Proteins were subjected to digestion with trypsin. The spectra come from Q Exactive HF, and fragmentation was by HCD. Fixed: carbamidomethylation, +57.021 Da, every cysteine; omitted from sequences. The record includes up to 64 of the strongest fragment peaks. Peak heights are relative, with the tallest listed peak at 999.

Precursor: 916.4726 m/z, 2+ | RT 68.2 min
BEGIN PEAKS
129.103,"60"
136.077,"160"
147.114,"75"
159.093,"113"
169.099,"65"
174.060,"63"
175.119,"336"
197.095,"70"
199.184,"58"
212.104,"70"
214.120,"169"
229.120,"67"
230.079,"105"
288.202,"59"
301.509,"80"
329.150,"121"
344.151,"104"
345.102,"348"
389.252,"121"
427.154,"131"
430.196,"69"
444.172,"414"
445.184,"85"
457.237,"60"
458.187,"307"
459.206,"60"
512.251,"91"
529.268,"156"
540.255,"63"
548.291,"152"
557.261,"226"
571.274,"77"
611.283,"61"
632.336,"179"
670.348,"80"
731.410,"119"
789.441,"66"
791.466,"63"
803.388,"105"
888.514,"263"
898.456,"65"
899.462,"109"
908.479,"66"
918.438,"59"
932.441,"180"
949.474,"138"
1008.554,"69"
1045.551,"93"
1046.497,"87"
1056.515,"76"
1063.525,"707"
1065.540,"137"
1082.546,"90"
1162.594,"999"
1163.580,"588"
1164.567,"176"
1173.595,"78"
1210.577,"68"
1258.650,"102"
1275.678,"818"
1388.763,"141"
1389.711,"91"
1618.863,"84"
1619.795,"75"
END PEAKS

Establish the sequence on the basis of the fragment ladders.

For the precursor at m/z 916.4726 in charge state 2+, the neutral mass is 1830.931 Da.

With water plus a proton (19.018) as the starting point, the y ladder from the C-terminus reads:
y1 175.119: +156.101 = R
y2 288.202: +113.083 = L/I
y3 389.252: +101.050 = T
y5 632.336: +243.084 = perhaps D + Q, or E + N, or G + W (order unknown)
y6 731.410: +99.074 = V
y 949.474: +218.064 = perhaps A + M(+15.99), or M + S (order unknown)
y 1063.525: +114.051 = N
y 1162.594: +99.069 = V
y 1275.678: +113.084 = L/I
y 1388.763: +113.085 = L/I
Spacing between the final y ion and MH+: 443.17 = an unread stretch

The b ladder begins at 1.007 (a proton) and is read from the N-terminus:
b2 214.120: +213.113 = perhaps G + R, or N + V (order unknown)
b3 329.150: +115.030 = D
b4 444.172: +115.022 = D
b5 557.261: +113.089 = L/I
b6 670.348: +113.087 = L/I

Partial sequence: (213.113 Da)DDLLVN(218.064 Da)V(243.084 Da)TLR. Read L as L or I.

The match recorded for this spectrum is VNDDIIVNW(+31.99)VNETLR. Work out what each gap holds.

VN weighs 213.111, for the gap of 213.113.
W(+31.99) weighs 218.069, for the gap of 218.064.
NE weighs 243.086, for the gap of 243.084.
The peptide's calculated mass is 1830.911 Da.

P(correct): 90%
Explained peaks: y9 1162.594; y10 1275.678; y8 1063.525; b4 444.172; y1 175.119; b5 557.261; y7-NH3 932.441; y5 632.336; b2 214.120; a5 529.268; y11 1388.763; y7 949.474; b4-NH3 427.154; y3 389.252; b3 329.150; y6 731.410; imm(W) 159.093; int ND 230.079; int DDI 344.151; y10-NH3 1258.650; y8-NH3 1046.497; b6 670.348; b2-NH3 197.095; int DI 229.120; y2 288.202